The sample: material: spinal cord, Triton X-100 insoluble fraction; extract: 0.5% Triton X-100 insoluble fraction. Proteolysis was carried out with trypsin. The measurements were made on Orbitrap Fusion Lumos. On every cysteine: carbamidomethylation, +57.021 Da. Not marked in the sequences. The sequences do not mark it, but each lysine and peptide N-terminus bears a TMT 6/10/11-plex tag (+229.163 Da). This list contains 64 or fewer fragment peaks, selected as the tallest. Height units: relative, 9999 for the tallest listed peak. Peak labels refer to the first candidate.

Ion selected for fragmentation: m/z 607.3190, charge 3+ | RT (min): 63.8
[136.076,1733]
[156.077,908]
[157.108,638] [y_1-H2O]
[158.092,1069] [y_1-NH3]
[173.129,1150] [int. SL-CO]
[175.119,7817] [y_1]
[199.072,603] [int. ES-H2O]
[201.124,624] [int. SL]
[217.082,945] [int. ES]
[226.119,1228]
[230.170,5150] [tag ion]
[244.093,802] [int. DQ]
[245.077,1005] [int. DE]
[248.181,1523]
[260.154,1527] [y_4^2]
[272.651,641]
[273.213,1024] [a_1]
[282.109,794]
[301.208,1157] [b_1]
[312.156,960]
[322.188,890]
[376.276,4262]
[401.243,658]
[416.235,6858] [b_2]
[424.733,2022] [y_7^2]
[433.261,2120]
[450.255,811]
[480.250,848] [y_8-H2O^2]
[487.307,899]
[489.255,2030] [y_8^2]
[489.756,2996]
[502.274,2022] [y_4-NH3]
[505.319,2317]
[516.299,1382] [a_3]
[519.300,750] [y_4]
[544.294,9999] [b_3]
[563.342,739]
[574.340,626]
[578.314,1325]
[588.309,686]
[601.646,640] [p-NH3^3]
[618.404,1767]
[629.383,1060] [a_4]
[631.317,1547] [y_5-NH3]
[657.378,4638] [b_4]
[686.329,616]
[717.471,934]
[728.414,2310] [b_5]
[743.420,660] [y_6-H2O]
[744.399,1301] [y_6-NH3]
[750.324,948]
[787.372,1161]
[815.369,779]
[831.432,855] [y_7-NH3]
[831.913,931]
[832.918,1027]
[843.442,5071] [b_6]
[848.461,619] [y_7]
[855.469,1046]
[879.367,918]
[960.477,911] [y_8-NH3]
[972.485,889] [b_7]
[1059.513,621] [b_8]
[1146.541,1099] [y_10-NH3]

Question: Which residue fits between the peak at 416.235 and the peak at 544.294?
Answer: Between the peaks lies a gap of 128.059, matching glutamine (Q), for which the residue mass is 128.059.

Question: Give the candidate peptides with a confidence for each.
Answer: ADQLADESLESTRR
Est. probability: 99%
Alternatives: none close

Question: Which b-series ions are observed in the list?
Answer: b1, b2, b3, b4, b5, b6, b7 and b8.